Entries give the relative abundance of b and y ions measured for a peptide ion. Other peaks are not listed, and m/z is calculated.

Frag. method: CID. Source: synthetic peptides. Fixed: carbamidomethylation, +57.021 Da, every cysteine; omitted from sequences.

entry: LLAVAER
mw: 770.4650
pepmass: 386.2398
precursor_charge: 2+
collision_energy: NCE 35
#Mass	abundance	label
175.119	1	y1
227.175	45	b2
273.156	1	y5(2+)
298.213	11	b3
304.162	2	y2
329.698	1	y6(2+)
375.199	15	y3
397.281	5	b4
468.318	1	b5
474.267	13	y4
545.304	100	y5
597.361	1	b6
658.388	3	y6
//

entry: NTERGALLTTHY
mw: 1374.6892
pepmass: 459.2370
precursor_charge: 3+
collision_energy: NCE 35
#Mass	abundance	label
160.074	1	y2(2+)
182.081	17	y1
216.098	7	b2
251.124	3	b4(2+)
261.121	8	y4(2+)
315.154	8	b6(2+)
317.663	30	y5(2+)
319.140	10	y2
345.140	5	b3
371.696	16	b7(2+)
374.205	11	y6(2+)
409.724	6	y7(2+)
420.188	74	y3
428.238	56	b8(2+)
438.235	65	y8(2+)
478.762	14	b9(2+)
501.242	5	b4
516.285	5	y9(2+)
521.235	100	y4
529.285	2	b10(2+)
558.263	3	b5
580.807	39	y10(2+)
597.815	37	b11(2+)
629.300	14	b6
631.330	13	y11(2+)
634.320	46	y5
742.384	19	b7
747.404	7	y6
818.441	1	y7
855.468	2	b8
875.462	1	y8
1057.564	1	b10
//

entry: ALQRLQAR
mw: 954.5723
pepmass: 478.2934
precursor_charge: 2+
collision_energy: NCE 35
#Mass	abundance	label
175.119	27	y1
185.128	9	b2
235.148	1	b4(2+)
244.153	2	y4(2+)
246.156	9	y2
291.690	3	b5(2+)
313.187	5	b3
322.204	9	y5(2+)
355.719	3	b6(2+)
374.215	23	y3
386.233	11	y6(2+)
391.238	5	b7(2+)
442.775	6	y7(2+)
469.288	100	b4
487.299	37	y4
582.372	8	b5
643.400	3	y5
710.431	22	b6
771.458	1	y6
781.468	48	b7
884.542	1	y7
//

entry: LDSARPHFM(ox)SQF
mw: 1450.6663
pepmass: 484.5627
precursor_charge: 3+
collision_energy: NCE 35
#Mass	abundance	label
166.086	7	y1
229.118	2	b2
272.148	1	b5(2+)
294.145	1	y2
316.150	2	b3
381.177	1	y3
387.187	3	b4
389.204	2	b7(2+)
406.673	1	y6(2+)
455.200	1	y7(2+)
462.738	19	b8(2+)
533.250	1	y8(2+)
536.256	4	b9(2+)
543.289	1	b5
568.769	1	y9(2+)
579.772	5	b10(2+)
640.341	1	b6
643.801	100	b11(2+)
669.798	8	y11(2+)
777.400	1	b7
812.340	1	y6
909.392	1	y7
//